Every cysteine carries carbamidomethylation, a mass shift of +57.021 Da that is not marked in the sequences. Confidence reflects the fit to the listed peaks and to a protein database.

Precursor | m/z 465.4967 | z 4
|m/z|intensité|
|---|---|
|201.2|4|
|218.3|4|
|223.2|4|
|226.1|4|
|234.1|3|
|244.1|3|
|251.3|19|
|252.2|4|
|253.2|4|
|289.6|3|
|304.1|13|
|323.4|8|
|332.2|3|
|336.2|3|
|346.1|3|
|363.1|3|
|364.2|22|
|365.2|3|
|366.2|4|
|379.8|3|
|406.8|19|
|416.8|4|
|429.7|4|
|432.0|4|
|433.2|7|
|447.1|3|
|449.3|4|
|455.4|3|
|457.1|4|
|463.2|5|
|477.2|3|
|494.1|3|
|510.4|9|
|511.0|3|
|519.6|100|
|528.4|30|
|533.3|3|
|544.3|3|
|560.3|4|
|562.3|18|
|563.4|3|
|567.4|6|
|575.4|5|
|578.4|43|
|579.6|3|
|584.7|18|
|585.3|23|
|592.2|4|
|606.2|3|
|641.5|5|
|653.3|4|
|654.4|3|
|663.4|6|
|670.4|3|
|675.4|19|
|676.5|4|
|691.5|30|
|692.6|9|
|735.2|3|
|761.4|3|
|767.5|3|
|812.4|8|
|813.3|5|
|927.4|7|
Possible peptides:
1) LHIVDLLQDHLEEER, 99%
Modifications: none; Theoretical neutral mass: 1857.9585 Da; Mass error: -0.4 ppm; Bond coverage: 12 of 14; Taxon: Mus musculus
Peak annotations: 304.1 is y2; 433.2 is y3; 562.3 is y4; 675.4 is y5; 812.4 is y6; 406.8 is y6²⁺; 927.4 is y7; 528.4 is y8²⁺; 584.7 is y9²⁺; 251.3 is b2; 364.2 is b3; 463.2 is b4; 578.4 is b5; 691.5 is b6; 519.6 is b13³⁺; 560.3 is b5-H2O; 336.2 is a3; 365.2 is b3 iso1; 563.4 is y4 iso1; 676.5 is y5 iso1; 692.6 is b6 iso1; 813.3 is y6 iso1

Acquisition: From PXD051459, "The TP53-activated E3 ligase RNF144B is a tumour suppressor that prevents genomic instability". Sample organism: Mus musculus. Conditions of this sample: material: oncogene-expressing (E1A, HRas G12V) mouse embryonic fibroblasts; genotype: Rnf144b knockdown (shRNA); medium: DMEM with 10% FBS. Digestion: trypsin. Mass spectrometer: Orbitrap Eclipse. Fragmentation method: HCD. Fragments were measured at unit resolution, so match them within 0.5 m/z.